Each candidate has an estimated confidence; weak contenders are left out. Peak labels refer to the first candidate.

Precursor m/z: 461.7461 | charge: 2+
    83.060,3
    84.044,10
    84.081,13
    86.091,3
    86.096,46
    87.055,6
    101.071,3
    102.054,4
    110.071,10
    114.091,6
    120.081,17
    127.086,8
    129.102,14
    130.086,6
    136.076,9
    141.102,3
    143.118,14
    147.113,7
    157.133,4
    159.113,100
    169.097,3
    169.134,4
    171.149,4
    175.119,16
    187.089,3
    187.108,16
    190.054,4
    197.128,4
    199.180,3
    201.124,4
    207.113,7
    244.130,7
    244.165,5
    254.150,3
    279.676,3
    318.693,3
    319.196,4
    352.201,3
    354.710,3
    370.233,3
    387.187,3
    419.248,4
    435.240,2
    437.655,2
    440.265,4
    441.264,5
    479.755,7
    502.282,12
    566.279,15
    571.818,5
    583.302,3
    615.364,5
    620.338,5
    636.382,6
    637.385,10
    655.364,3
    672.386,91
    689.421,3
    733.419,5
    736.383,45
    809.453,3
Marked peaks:
175.119 → y1 +R
419.248 → y3 +MI
566.279 → y4 +M(+15.99)
736.383 → y6 +GL
187.108 → b2 +SV
244.130 → b3 +G
502.282 → y4-CH4SO
615.364 → y5-CH4SO
672.386 → y6-CH4SO
169.097 → b2-H2O
159.113 → a2
86.096 → immonium L/I
Hits:
  SVGLM(+15.99)MIR	0.50
  SVGLMM(+15.99)IR	0.50
The site of the modification is ambiguous.
Protein's organism: Toxoplasma gondii

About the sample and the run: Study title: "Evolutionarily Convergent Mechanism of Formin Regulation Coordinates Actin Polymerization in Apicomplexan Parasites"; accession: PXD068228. Sample species: Toxoplasma gondii ME49. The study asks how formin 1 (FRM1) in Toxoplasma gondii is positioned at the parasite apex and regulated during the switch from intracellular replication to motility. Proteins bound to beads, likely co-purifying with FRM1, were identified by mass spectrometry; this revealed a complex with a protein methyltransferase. Conditions of this sample: strain: ME49; extract: in-gel tryptic digest. Digestion of the proteins employed trypsin. The instrument in this experiment was Orbitrap Eclipse.